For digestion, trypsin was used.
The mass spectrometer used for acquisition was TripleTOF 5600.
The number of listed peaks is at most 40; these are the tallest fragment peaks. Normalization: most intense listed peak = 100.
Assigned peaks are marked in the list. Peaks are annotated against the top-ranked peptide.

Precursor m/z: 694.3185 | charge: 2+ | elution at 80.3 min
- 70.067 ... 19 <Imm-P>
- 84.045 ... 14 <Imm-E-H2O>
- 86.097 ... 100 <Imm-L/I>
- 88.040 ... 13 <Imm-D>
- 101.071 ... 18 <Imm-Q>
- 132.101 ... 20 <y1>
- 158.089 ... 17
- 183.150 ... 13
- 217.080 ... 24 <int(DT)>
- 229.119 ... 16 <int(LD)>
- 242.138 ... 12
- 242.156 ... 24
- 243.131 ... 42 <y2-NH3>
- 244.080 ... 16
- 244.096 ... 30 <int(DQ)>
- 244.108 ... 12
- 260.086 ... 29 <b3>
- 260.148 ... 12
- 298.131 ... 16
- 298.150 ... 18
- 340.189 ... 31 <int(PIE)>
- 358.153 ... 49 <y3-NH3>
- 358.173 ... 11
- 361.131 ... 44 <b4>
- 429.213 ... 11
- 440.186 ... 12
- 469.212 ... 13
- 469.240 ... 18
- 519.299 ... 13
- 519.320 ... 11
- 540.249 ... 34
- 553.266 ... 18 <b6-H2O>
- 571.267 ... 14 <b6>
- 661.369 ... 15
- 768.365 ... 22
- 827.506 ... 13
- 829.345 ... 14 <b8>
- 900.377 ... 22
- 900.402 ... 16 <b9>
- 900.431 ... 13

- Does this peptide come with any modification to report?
  No reportable modification.

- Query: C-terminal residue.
  L/I, that is, leucine or isoleucine.

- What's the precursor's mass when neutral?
  Taking the proton mass 1.00728 off the m/z and then multiplying by 2 gives 1386.622 Da.

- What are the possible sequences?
  SGDTPIEEALDQI
Chance of being right: 0.99
Not ruled out: none found

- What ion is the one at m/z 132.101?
  The m/z 132.101 peak is y1, meaning the last residue (I), charge 1+.

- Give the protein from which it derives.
  NAD-dependent epimerase/dehydratase (Lreu_1882, A5VMP5, Limosilactobacillus reuteri), residues 201 to 213.

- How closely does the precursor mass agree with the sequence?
  The expected m/z is 694.3330, making the error -20.9 ppm.

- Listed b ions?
  b3, b4, b6, b8 and b9.